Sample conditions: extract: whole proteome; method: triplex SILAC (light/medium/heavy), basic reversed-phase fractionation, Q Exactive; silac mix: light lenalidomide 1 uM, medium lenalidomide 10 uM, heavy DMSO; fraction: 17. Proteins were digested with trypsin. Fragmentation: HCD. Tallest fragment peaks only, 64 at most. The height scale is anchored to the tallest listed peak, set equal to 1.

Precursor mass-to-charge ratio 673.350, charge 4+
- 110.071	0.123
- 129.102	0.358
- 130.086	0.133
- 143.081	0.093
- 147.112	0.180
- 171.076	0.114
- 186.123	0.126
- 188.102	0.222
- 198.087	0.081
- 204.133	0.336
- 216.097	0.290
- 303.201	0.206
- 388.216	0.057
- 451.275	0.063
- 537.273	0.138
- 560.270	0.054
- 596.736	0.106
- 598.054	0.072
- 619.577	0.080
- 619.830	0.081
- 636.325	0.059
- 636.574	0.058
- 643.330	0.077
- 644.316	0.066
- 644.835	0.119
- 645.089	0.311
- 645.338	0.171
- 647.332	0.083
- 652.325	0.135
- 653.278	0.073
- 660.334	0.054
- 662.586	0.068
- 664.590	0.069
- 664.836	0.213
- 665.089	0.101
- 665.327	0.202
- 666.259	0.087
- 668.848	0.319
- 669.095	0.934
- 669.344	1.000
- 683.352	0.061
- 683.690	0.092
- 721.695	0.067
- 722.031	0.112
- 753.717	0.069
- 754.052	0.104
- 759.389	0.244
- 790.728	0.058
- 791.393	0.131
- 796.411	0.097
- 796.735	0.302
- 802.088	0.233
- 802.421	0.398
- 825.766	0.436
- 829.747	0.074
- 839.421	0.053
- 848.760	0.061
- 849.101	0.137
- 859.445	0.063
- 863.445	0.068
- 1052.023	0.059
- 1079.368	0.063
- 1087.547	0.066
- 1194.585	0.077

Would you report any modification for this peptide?
No.

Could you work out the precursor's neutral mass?
Applying (m/z − 1.00728) × 4 yields 2689.371 Da.

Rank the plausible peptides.
NTAKLDRETEELHHDRVTLEVGK
Match probability: 99%

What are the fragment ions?
110.071 is imm H, 129.102 is y1-H2O, 130.086 is y1-NH3, 147.112 is y1, 186.123 is y2-H2O, 188.102 is a2, 198.087 is b2-H2O, 204.133 is y2, 216.097 is b2, 303.201 is y3, 451.275 is y8 2+, 619.577 is y21 4+, 619.830 is y21 4+ isotope, 644.316 is b11 2+, 644.835 is y22 4+, 645.089 is y22 4+ isotope, 645.338 is y22 4+ 2nd isotope, 668.848 is precursor-H2O 4+, 669.095 is precursor-NH3 4+, 669.344 is precursor-NH3 4+ isotope, 683.352 is y17 3+, 683.690 is y17 3+ isotope, 721.695 is y18 3+, 722.031 is y18 3+ isotope, 753.717 is b19 3+, 754.052 is b19 3+ isotope, 759.389 is y19 3+, 796.735 is b20 3+, 802.088 is y20 3+, 802.421 is y20 3+ isotope, 825.766 is y21 3+, 829.747 is b21 3+, 848.760 is b22 3+, 849.101 is b22 3+ isotope, 859.445 is y22 3+, 1194.585 is b20 2+